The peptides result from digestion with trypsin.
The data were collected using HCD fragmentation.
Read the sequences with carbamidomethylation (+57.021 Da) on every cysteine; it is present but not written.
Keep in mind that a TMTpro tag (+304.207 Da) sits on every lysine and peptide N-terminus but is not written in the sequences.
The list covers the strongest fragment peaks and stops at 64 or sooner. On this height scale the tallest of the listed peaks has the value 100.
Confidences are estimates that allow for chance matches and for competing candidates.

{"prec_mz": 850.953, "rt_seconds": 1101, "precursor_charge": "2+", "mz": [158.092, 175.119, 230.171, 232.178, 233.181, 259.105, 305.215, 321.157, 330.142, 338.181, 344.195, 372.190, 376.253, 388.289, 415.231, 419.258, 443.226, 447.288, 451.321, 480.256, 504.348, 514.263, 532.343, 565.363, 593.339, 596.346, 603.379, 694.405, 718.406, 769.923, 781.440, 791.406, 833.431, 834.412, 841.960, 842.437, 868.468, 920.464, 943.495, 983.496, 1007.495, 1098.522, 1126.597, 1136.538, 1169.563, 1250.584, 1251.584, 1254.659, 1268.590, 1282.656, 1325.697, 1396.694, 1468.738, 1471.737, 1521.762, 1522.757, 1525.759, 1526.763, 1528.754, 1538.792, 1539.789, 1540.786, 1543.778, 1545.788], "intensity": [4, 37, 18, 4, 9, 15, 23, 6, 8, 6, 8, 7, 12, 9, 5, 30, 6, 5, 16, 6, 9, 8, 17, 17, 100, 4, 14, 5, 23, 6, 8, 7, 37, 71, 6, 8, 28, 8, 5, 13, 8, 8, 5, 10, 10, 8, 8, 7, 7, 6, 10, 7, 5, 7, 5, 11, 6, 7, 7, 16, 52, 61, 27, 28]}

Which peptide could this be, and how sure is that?
NLADDSSENK
Certainty: 99%
Alternative assignments: none

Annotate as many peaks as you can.
451.321 y1
565.363 y2
694.405 y3
781.440 y4
868.468 y5
983.496 y6
1098.522 y7
1169.563 y8
1282.656 y9
419.258 b1
532.343 b2
603.379 b3
718.406 b4
833.431 b5
920.464 b6
1007.495 b7
1136.538 b8
1250.584 b9
504.348 a2
842.437 precursor-NH3++
305.215 cleaved tag
1251.584 b9 13C